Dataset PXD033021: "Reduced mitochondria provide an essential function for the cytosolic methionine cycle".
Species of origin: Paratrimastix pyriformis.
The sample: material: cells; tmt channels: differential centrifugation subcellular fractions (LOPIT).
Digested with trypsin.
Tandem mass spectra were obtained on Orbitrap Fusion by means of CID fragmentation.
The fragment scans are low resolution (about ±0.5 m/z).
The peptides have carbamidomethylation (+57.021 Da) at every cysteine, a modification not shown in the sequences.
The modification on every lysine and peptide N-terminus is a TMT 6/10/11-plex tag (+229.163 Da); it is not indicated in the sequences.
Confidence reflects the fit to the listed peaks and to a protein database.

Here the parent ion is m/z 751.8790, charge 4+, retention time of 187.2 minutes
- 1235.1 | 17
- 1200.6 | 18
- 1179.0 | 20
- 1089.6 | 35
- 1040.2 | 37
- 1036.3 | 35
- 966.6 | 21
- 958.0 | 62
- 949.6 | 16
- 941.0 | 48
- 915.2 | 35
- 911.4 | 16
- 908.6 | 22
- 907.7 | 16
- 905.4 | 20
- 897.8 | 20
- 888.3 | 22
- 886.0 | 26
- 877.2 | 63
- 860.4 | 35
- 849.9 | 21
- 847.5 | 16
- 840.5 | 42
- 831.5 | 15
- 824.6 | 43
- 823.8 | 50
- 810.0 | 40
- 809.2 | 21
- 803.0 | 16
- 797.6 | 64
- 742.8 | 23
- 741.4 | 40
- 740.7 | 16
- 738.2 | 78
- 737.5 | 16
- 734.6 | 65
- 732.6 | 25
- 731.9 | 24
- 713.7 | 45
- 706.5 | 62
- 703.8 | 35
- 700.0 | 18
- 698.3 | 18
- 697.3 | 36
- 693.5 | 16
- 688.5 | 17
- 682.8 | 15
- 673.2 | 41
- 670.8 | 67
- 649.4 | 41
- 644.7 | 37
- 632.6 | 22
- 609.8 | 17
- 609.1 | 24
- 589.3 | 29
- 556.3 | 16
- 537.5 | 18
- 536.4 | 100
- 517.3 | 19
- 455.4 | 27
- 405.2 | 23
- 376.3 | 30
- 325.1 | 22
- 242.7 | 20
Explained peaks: 376.3: y1 +K, 536.4: y2 +C, 649.4: y3 +L, 809.2: y4 +C, 405.2: y4++, 908.6: y5 +V, 670.8: y9++, 706.5: y10++ +A, 849.9: y13++ +SVT, 958.0: y15++ +SE, 741.4: b5, 840.5: b6 +V, 697.3: b11++, 797.6: b13++ +VT, 897.8: b15++ +AE, 941.0: b16++ +S, 1179.0: b20++, 1235.1: b21++ +L, 688.5: b11-H2O++, 1089.6: b19-H2O++, 517.3: a3, 537.5: y2 isotope
What it could be:
  ISDPVVSYSESVTAESSEVCLCK, 0.99
PTMs: only the fixed ones | Molecular formula: C122[13C]8H212N28[15N]2O46S2 | Explained intensity: 41% | Backbone bonds with an ion: 14 of 22